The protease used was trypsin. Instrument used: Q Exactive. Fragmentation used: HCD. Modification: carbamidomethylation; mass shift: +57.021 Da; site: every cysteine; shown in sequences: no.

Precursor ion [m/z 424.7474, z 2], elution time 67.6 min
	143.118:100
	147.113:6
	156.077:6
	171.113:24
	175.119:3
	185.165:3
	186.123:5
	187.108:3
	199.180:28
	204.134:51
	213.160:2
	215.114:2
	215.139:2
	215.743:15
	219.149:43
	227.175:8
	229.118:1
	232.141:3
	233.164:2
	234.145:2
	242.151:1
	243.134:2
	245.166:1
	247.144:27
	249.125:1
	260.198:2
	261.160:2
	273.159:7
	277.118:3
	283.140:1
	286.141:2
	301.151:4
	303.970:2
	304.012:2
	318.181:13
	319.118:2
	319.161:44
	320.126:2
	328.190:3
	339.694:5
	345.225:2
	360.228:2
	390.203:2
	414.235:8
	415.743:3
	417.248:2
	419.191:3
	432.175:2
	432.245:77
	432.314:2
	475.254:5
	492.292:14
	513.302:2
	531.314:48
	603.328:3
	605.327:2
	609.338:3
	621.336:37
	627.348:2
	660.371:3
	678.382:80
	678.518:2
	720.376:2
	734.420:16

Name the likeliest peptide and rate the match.
GLFVIDGK (very high)

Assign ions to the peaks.
147.113 = y1+ | 204.134 = y2+ | 319.161 = y3+ | 432.245 = y4+ | 531.314 = y5+ | 678.382 = y6+ | 339.694 = y6++ | 171.113 = b2+ | 318.181 = b3+ | 417.248 = b4+ | 186.123 = y2-H2O+ | 187.108 = y2-NH3+ | 301.151 = y3-H2O+ | 414.235 = y4-H2O+ | 513.302 = y5-H2O+ | 660.371 = y6-H2O+ | 627.348 = b6-H2O+ | 143.118 = a2+ | 415.743 = parent-H2O++ | 185.165 = internal VI-CO | 213.160 = internal VI | 219.149 = internal FV-CO | 229.118 = internal ID | 233.164 = internal LF-CO | 247.144 = internal FV | 261.160 = internal LF | 286.141 = internal IDG | 360.228 = internal LFV | 475.254 = internal FVID